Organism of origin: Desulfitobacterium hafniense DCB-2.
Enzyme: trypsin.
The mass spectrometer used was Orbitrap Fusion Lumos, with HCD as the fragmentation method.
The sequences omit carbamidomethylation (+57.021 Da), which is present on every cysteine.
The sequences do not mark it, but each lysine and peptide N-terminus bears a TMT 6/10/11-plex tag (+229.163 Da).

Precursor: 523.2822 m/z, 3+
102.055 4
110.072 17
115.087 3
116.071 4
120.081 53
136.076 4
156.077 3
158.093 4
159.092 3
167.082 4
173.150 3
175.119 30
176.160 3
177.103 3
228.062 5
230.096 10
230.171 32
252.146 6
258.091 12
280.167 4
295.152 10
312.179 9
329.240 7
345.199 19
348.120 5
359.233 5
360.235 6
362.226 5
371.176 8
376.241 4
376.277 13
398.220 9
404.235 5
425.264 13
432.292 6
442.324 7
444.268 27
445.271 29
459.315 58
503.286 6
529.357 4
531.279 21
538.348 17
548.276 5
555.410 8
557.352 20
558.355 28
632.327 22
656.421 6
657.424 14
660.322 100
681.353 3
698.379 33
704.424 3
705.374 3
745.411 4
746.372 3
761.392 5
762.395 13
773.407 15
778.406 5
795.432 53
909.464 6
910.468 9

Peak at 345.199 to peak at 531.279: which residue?
Gap of 186.080 observed, consistent with residue mass 186.079 for tryptophan (W).

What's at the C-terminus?
Arginine, i.e. R.

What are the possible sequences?
DWEIPCLIHR
Match confidence: firm

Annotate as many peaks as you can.
E immonium	102.055
H immonium	110.072
y1-NH3	158.093
W immonium	159.092
y1	175.119
int(PC-CO)	230.096
intact tag	230.171
int(PC)	258.091
y2-NH3	295.152
y2	312.179
b1	345.199
int(IPC)	371.176
y6²⁺	398.220
y3	425.264
a2	503.286
b2	531.279
y4	538.348
a3	632.327
b3	660.322
y5-NH3	681.353
y5	698.379
a4	745.411
b4	773.407
y6-NH3	778.406
y6	795.432

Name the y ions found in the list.
y1, y2, y3, y4, y5 and y6.

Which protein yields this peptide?
tRNA(Ile)-lysidine synthase (tilS, B8FZC9), residues 77 to 86.

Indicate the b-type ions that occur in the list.
b1, b2, b3 and b4.

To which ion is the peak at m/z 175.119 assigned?
The signal at m/z 175.119 is annotated y1: the last residue (R), charge 1+.